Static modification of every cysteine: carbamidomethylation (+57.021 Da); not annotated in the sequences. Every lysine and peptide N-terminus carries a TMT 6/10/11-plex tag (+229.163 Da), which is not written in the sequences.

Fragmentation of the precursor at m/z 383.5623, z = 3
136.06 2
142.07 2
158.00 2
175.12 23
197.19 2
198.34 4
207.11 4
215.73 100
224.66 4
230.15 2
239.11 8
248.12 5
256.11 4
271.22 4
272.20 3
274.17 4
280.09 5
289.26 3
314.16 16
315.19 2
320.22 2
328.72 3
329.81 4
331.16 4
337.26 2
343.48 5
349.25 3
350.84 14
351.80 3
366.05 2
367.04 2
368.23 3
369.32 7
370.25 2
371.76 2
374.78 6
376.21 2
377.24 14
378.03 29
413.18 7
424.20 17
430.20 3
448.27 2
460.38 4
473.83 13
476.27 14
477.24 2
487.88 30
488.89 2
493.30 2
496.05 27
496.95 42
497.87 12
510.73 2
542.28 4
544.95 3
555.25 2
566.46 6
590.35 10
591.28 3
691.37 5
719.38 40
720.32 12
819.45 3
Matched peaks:
175.12	y1+ +R
331.16	y2+ +R
430.20	y3+ +V
215.73	y3++
337.26	y5++ +NE
377.24	b1+ +F
476.27	b2+ +V
590.35	b3+ +N
719.38	b4+ +E
487.88	b6++ +VR
314.16	y2-NH3+
349.25	a1+
448.27	a2+
477.24	b2+ iso1
591.28	b3+ iso1
720.32	b4+ iso1
Putative peptide: FVNEVRR
Certainty: secure
Not ruled out: none close
Molecular formula: C48[13C]4H86N15[15N]O13 | Monoisotopic mass: 1147.6665 Da

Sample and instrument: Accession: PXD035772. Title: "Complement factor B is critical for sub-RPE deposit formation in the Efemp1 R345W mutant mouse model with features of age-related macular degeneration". In terms of species, the sample is from Mus musculus. Whole eyes minus lens; reduction, alkylation, ethanol-chloroform precipitation, trypsin digestion, TMT11 labelling, pooled, high-pH reversed-phase fractionation into 12 fractions, SPS-MS3 on Orbitrap Fusion Lumos. Protease used: trypsin. For these measurements the instrument was Orbitrap Fusion Lumos and fragmentation was done by CID. The fragment scans are low resolution (about ±0.5 m/z).